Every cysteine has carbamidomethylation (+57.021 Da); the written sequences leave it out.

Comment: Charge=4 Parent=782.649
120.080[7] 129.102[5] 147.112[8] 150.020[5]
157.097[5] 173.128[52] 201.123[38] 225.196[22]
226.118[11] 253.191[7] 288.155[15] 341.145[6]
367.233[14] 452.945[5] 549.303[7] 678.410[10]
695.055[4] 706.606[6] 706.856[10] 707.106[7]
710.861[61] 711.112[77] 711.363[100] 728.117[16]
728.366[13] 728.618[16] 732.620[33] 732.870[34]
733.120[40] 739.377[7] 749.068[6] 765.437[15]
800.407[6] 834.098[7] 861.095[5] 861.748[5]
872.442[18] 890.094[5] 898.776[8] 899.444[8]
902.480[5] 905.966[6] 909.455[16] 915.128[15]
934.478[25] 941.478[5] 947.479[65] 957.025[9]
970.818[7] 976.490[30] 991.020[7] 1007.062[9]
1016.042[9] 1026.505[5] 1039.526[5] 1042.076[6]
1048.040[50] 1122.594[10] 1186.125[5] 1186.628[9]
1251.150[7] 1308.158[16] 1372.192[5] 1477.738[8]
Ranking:
* SLSPQDEQCAVEEALDWRREELLLLK, 90%
Calculated mass: 3126.5656 Da
Intensity explained: 63%
Bond coverage: 10 of 25
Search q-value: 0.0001
Precursor neutral mass: 3126.567 Da
Residues whose order the peaks leave open: S1-L2, Q8-C9, A10-V11, E12-D16, W17-L25
Fragment assignments: 147.112 is y1; 678.410 is y10++; 957.025 is y15++; 1042.076 is y17++; 695.055 is y17+++; 1186.125 is y19++; 834.098 is y20+++; 1308.158 is y21++; 872.442 is y21+++; 1372.192 is y22++; 915.128 is y22+++; 947.479 is y23+++; 710.861 is y23++++; 976.490 is y24+++; 732.620 is y24++++; 201.123 is b2; 288.155 is b3; 129.102 is y1-H2O; 173.128 is a2; 341.145 is internal PQD; 711.112 is y23++++ 13C; 711.363 is y23++++ 13C2; 732.870 is y24++++ 13C; 733.120 is y24++++ 13C2; 1186.628 is y19++ 13C

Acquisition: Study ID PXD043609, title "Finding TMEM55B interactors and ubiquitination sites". This sample is of Homo sapiens origin. Experimental condition: strain: U2OS; material: cells; genotype: overexpression of TMEM55B-GFP; extract: GFP immunoprecipitation, gel bands. Proteins were cut into peptides with trypsin. Fragment spectra were generated by HCD and measured on Orbitrap Fusion Lumos.